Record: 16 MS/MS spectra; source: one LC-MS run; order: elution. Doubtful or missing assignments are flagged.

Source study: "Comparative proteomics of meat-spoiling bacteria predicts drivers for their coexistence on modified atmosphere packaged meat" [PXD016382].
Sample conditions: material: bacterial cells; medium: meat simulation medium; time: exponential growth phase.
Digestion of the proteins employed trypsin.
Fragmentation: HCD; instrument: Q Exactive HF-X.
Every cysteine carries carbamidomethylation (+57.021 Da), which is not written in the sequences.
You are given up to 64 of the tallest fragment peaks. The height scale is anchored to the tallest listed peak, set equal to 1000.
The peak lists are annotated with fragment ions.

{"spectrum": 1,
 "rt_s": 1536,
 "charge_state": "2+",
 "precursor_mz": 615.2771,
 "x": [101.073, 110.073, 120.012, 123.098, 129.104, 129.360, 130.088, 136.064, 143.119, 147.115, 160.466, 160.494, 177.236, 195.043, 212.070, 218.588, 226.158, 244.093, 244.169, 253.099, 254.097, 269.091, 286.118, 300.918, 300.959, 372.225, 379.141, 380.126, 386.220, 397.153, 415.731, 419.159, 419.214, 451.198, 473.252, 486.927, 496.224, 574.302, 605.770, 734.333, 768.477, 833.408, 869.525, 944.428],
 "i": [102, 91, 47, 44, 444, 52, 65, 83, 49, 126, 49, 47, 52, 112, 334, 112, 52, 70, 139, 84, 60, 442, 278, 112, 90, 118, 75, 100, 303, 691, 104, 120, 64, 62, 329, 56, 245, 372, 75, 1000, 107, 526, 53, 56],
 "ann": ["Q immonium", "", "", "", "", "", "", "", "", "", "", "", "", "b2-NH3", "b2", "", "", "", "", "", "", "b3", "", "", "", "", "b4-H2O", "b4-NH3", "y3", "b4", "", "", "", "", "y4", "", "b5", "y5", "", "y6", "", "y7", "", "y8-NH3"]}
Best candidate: N(-nh3)NGQVCTSPNR
P(correct): 30%
Alternative assignments: NN(-nh3)GQVCTSPNR (confidence 30%); NNGQ(-nh3)VCTSPNR (confidence 15%)

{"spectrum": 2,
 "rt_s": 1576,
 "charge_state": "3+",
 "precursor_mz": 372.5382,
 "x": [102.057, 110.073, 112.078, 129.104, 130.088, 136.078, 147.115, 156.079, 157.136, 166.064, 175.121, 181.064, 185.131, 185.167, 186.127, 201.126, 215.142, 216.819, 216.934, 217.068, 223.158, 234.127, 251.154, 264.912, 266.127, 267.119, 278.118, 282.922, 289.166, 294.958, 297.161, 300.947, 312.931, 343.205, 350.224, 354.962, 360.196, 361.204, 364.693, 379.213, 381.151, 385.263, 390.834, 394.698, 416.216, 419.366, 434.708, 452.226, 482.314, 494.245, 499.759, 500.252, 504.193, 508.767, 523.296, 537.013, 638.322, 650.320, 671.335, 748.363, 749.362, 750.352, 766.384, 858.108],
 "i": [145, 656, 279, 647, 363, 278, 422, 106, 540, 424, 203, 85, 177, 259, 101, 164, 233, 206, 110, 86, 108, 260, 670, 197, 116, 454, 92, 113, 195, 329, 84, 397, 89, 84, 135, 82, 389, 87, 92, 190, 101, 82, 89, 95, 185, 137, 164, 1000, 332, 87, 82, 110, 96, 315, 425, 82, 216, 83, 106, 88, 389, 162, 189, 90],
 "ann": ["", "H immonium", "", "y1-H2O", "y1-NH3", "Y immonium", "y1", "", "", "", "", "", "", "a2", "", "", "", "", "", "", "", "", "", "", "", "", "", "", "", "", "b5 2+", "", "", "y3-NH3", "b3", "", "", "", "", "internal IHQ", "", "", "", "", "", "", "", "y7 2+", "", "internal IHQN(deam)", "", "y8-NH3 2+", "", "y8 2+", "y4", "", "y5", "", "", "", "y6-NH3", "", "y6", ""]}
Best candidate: VIHQN(deam)YNVK
P(correct): 99%
Alternative assignments: none
Modified residues: deamidation on N5; Molecular formula: C50H78N14O15; Mass error: +14.0 ppm; Organism: Brochothrix thermosphacta

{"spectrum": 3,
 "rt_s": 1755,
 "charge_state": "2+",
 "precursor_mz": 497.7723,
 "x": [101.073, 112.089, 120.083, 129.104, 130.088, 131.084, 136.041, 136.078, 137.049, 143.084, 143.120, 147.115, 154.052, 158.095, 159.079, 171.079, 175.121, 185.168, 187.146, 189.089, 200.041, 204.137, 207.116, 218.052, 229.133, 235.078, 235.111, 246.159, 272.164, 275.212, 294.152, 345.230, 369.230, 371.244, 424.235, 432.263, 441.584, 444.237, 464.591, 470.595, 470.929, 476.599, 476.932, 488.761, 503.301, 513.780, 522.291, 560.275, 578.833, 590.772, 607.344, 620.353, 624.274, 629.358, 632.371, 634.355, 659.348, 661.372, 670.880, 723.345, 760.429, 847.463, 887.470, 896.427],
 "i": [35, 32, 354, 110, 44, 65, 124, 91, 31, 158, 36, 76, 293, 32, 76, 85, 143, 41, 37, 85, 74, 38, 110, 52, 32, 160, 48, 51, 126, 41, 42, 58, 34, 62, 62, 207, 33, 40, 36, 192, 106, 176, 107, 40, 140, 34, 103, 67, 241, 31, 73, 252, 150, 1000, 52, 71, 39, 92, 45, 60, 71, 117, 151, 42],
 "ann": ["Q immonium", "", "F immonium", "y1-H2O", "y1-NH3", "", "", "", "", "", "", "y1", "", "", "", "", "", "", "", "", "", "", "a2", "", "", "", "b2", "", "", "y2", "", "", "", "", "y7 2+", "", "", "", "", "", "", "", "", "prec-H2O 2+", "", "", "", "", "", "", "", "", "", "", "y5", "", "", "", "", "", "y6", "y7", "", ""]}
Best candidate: FSQDEIKK
P(correct): 80%
Alternative assignments: none

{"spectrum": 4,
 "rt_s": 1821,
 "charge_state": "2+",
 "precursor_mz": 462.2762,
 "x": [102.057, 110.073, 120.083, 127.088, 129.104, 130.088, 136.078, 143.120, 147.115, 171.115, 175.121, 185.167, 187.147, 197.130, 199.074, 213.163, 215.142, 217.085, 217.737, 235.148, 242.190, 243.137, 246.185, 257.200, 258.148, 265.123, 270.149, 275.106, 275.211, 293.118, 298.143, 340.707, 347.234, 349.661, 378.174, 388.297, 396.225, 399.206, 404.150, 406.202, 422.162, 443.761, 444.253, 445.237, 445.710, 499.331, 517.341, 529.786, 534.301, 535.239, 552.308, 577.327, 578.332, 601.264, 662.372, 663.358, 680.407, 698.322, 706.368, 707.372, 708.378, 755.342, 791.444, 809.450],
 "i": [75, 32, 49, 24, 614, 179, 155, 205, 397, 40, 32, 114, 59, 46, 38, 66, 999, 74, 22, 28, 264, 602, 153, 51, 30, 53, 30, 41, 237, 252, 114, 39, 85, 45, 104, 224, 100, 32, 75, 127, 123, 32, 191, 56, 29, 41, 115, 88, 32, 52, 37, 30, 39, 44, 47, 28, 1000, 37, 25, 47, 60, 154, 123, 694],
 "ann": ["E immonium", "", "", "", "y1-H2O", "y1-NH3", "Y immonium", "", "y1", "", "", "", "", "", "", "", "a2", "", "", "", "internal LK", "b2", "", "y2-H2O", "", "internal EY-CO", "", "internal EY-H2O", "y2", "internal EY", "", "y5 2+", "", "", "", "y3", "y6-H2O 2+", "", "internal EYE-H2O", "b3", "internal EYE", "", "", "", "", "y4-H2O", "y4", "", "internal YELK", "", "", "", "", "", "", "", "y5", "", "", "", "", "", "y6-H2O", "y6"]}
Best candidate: IEYELKK isolated at M+1
P(correct): 99%
Alternative assignments: none
Modified residues: none; Molecular formula: C43H71N9O13

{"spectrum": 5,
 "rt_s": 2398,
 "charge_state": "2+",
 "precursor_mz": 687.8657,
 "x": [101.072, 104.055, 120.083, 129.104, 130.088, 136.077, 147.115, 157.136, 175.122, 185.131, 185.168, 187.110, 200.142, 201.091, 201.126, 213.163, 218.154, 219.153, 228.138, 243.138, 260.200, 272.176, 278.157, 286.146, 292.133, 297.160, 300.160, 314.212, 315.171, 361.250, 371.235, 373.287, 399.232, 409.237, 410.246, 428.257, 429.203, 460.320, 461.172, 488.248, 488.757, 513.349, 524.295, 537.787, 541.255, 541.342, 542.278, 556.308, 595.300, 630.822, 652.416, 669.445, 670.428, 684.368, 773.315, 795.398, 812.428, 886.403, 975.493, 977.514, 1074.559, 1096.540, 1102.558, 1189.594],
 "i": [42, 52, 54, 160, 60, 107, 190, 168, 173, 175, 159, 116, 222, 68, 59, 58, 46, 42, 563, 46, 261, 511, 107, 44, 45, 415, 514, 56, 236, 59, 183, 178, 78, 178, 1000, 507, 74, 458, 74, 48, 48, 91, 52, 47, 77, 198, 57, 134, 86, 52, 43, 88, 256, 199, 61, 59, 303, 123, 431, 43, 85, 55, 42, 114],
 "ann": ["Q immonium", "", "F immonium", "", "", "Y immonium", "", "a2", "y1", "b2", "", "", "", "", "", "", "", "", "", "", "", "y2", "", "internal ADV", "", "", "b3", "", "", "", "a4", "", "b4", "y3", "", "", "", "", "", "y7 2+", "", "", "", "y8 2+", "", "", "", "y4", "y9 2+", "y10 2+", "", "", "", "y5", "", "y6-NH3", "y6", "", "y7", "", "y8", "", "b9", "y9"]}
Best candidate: LADVYQQFHPR isolated at M+1
P(correct): 99%
Alternative assignments: none
Modified residues: none; Molecular formula: C63H92N18O17

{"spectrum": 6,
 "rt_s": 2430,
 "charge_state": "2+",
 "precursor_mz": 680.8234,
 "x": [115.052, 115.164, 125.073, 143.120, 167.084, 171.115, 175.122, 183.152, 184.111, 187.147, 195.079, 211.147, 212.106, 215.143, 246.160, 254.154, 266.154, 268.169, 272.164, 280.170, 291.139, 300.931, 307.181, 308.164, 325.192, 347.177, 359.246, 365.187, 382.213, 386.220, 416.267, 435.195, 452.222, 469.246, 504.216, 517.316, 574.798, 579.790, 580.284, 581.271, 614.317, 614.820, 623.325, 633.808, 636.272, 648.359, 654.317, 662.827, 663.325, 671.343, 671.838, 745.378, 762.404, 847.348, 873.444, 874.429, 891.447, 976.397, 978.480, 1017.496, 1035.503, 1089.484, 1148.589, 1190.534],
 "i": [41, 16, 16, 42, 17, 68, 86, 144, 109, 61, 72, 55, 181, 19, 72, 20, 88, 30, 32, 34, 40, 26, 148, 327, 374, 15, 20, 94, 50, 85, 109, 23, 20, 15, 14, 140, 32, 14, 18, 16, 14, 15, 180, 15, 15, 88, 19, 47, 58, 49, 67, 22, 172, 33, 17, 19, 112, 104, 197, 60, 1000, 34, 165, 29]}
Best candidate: unknown

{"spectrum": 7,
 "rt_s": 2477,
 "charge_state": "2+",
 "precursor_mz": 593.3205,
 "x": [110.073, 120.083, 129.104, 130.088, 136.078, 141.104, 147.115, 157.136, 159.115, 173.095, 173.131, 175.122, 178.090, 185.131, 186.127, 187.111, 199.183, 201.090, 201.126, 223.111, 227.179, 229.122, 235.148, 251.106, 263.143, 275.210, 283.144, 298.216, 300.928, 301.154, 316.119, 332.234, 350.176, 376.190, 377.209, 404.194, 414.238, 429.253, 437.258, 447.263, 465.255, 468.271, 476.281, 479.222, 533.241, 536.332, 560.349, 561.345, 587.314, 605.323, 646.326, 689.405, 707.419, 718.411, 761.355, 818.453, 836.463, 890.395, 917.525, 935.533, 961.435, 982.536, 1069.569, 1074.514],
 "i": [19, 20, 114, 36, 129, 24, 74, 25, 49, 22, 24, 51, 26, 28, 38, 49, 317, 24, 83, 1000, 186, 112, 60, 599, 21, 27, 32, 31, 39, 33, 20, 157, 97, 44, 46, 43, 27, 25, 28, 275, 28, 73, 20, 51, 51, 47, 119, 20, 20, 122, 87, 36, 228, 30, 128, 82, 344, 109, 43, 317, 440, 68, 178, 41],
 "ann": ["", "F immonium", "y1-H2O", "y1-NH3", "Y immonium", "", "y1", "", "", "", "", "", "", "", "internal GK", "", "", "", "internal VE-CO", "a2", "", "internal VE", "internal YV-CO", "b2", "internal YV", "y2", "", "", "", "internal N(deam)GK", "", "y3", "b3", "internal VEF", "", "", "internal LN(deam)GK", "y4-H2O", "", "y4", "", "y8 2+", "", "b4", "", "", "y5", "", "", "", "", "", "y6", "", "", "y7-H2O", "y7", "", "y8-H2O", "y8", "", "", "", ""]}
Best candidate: SYVEFLN(deam)GKK
P(correct): 99%
Alternative assignments: none
Modified residues: deamidation on N7; Molecular formula: C55H84N12O17; Mass error: +15.8 ppm; Organism: Brochothrix thermosphacta

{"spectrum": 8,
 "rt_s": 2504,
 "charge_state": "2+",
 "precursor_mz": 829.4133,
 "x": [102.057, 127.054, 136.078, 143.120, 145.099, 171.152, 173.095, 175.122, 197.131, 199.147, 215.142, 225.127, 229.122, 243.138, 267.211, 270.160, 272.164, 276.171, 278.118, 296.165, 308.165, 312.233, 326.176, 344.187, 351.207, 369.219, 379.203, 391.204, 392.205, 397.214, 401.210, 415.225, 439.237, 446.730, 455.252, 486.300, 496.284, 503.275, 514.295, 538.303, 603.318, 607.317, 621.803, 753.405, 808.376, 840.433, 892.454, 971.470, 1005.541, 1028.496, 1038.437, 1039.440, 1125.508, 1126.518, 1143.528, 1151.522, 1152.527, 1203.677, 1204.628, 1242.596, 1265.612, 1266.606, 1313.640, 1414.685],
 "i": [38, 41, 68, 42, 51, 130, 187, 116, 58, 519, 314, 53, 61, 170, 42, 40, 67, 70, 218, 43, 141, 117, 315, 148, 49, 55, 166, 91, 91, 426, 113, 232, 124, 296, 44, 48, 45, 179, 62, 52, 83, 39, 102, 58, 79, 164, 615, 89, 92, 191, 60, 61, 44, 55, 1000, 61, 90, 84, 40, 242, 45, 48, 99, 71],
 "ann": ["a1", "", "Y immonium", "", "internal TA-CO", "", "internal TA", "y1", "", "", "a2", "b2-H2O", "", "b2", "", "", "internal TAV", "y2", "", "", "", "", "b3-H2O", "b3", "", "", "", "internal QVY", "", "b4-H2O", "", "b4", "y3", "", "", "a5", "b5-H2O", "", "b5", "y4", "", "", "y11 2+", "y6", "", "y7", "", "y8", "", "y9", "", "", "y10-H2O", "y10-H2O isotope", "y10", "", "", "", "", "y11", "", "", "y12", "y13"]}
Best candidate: EITAVN(deam)GMSSQVYTR isolated at M+1
P(correct): 90%
Alternative assignments: none
Modified residues: deamidation on N6; Molecular formula: C69H113N19O26S

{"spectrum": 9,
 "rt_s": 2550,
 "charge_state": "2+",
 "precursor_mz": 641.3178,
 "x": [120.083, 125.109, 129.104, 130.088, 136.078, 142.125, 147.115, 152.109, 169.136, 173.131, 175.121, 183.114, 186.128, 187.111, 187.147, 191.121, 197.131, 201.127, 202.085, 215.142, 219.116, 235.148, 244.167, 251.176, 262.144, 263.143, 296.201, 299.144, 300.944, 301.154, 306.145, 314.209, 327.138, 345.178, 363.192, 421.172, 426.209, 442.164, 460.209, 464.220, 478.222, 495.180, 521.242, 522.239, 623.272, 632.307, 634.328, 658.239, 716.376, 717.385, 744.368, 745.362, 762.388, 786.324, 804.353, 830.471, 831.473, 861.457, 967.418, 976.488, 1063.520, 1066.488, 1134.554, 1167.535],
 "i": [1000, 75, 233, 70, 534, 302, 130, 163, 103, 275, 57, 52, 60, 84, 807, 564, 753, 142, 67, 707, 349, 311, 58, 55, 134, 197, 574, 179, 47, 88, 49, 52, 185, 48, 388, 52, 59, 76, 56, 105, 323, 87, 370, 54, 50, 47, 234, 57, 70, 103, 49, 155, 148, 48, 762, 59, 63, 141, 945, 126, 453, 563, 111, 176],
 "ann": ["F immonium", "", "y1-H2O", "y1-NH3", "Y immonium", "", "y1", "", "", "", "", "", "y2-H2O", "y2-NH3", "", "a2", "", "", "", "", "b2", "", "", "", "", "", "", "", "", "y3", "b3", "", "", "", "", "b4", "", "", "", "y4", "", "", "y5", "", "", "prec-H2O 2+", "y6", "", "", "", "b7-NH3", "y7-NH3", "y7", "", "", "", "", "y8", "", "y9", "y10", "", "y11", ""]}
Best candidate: FASDVQLGYN(-nh3)GK
P(correct): 70%
Alternative assignments: none

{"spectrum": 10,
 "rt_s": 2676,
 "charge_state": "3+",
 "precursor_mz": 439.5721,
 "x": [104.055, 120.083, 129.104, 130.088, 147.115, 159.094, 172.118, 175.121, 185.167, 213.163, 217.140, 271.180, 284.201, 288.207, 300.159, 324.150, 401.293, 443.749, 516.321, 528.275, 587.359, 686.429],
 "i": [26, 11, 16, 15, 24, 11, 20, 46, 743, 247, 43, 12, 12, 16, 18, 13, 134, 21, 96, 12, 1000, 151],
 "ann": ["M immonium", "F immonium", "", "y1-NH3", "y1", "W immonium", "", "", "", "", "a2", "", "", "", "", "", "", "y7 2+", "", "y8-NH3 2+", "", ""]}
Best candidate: MIWHQVFVEK
P(correct): 60%
Alternative assignments: none

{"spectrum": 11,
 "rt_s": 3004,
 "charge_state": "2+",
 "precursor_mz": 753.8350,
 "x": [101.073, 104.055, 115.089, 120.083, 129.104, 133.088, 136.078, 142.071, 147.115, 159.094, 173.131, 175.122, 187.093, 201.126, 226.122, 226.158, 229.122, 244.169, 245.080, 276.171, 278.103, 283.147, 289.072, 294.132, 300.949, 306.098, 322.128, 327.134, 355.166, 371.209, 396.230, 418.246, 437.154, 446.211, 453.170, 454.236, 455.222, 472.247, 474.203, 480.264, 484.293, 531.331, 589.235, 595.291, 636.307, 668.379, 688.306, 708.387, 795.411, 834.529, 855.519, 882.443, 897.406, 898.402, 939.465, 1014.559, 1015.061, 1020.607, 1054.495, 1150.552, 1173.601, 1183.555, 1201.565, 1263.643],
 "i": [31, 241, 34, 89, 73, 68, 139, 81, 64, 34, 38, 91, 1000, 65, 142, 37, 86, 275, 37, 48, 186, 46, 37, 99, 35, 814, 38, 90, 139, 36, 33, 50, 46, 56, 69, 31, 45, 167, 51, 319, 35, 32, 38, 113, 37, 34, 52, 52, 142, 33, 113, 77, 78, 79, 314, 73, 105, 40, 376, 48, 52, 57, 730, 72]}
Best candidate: no confident match

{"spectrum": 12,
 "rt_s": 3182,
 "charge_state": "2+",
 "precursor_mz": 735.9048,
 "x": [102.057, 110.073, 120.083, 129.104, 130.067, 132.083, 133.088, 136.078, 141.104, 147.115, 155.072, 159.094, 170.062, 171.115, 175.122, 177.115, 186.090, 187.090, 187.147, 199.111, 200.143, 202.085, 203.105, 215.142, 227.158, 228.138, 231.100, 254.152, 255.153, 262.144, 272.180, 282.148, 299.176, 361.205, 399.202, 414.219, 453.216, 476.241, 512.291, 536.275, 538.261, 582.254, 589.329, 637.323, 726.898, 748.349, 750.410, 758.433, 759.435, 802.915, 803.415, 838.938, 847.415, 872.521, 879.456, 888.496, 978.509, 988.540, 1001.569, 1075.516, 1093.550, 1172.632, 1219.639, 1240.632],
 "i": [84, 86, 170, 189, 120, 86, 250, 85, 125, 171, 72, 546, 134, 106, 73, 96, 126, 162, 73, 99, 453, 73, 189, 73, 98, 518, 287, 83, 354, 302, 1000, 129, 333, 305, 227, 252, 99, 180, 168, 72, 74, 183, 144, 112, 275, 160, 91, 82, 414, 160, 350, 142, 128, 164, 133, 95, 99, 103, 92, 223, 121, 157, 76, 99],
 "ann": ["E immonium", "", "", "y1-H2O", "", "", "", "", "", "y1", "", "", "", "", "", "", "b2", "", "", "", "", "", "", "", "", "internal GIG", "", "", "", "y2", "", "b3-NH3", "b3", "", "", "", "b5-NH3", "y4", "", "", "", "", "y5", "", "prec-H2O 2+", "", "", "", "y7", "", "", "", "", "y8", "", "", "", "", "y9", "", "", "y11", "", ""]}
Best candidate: QGIGNELGIIDVDK
P(correct): 99%
Alternative assignments: none
Modified residues: none; Molecular formula: C63H107N17O23; Mass error: +15.3 ppm; Organism: Brochothrix thermosphacta

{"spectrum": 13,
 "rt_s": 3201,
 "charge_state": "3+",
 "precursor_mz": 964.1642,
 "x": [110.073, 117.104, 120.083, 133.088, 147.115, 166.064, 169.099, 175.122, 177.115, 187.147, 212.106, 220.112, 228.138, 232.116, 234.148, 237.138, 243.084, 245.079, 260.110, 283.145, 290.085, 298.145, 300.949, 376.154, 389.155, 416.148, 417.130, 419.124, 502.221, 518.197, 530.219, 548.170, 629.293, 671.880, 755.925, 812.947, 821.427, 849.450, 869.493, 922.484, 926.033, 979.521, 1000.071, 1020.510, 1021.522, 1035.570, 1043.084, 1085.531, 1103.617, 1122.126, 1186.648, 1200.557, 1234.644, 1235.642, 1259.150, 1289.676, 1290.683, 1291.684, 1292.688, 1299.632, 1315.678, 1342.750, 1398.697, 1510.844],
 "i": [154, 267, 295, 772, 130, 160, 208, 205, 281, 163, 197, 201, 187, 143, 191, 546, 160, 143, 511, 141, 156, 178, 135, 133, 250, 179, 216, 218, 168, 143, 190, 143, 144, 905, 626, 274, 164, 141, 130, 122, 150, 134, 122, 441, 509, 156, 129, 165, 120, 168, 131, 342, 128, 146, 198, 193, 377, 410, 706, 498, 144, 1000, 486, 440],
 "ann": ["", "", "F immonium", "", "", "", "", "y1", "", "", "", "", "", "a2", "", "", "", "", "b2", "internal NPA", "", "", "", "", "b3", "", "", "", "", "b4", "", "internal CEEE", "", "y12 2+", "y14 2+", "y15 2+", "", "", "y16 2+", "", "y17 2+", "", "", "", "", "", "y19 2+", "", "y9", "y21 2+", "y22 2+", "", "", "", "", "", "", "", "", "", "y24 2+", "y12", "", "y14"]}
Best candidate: VCEEEGTSFLLNPAPAADIQTETLKR isolated at M+1
P(correct): 90%
Alternative assignments: none
Modified residues: only the fixed ones; Molecular formula: C124H201N33O44S; Organism: Brochothrix thermosphacta

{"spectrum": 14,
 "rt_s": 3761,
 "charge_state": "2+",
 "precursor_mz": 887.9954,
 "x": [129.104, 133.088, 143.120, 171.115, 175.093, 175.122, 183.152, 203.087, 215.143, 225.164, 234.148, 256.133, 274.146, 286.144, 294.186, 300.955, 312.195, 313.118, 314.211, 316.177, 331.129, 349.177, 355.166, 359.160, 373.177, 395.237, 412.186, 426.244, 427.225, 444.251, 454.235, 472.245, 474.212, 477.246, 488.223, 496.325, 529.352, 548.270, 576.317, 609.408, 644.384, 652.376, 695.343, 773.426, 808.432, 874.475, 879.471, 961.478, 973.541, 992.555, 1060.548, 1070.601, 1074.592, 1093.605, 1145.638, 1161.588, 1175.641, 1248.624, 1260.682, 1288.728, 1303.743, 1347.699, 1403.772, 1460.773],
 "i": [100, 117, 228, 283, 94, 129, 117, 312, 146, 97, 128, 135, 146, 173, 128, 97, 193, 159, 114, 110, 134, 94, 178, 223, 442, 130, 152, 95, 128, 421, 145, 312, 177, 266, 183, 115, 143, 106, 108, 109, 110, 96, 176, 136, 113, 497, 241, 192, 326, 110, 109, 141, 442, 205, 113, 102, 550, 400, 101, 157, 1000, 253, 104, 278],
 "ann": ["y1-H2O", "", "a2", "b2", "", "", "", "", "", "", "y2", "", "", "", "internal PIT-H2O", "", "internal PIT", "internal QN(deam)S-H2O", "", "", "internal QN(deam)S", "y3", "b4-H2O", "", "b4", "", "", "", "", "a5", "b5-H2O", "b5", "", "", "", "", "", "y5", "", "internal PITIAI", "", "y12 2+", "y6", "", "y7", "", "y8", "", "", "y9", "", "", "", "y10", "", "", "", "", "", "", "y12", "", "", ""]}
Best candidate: GLSDVPITIAIFAQN(deam)SK
P(correct): 98%
Alternative assignments: none
Modified residues: deamidation on N15; Molecular formula: C80H131N19O26; Mass error: +14.1 ppm; Organism: Brochothrix thermosphacta

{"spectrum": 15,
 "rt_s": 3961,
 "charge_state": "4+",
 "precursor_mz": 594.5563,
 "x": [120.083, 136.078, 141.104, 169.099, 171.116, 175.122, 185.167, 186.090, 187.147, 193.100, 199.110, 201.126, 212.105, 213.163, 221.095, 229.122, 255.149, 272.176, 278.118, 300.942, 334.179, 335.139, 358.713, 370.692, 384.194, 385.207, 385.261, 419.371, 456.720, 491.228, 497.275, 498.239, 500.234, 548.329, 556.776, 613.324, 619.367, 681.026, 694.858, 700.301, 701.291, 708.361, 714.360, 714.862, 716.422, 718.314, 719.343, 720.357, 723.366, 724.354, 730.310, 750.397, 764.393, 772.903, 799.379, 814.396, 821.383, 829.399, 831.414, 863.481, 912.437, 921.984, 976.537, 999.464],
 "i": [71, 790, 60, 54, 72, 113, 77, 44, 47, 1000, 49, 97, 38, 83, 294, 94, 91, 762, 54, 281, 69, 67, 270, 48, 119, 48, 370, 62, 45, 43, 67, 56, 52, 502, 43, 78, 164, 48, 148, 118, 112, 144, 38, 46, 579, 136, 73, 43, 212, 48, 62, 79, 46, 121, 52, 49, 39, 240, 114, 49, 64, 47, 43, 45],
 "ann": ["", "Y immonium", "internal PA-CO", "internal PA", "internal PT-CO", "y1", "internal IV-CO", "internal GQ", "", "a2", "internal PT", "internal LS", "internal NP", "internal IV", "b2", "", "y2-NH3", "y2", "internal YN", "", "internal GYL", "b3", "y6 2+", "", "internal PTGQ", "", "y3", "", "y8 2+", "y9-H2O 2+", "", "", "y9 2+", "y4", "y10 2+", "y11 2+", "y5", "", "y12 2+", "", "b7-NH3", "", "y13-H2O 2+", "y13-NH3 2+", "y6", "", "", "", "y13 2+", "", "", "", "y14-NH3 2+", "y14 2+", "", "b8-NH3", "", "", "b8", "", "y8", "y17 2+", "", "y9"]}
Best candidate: GYNPTGQIVGYLLSGDPAYIPR + an aluminium ion in place of three protons (+23.958 Da) (site open)
P(correct): 90%
Alternative assignments: none

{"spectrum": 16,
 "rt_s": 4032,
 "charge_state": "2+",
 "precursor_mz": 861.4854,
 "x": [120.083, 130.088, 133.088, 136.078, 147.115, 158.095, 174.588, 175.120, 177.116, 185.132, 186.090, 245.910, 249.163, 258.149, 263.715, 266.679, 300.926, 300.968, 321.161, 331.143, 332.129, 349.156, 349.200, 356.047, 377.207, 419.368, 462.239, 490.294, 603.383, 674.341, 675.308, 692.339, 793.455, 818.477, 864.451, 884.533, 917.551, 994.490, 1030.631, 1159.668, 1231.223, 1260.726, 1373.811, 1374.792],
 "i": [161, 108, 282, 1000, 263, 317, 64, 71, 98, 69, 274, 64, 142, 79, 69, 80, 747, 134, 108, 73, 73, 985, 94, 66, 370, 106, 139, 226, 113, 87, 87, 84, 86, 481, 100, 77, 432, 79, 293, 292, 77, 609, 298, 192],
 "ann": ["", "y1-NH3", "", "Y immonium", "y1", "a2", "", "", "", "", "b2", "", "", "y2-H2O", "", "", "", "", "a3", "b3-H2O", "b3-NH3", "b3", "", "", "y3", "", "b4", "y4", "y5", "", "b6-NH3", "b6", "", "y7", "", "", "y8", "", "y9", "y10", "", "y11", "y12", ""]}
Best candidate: NAYLTELVSQIITEK
P(correct): 99%
Alternative assignments: none
Modified residues: none; Molecular formula: C77H128N18O26; Mass error: +18.3 ppm; Organism: Brochothrix thermosphacta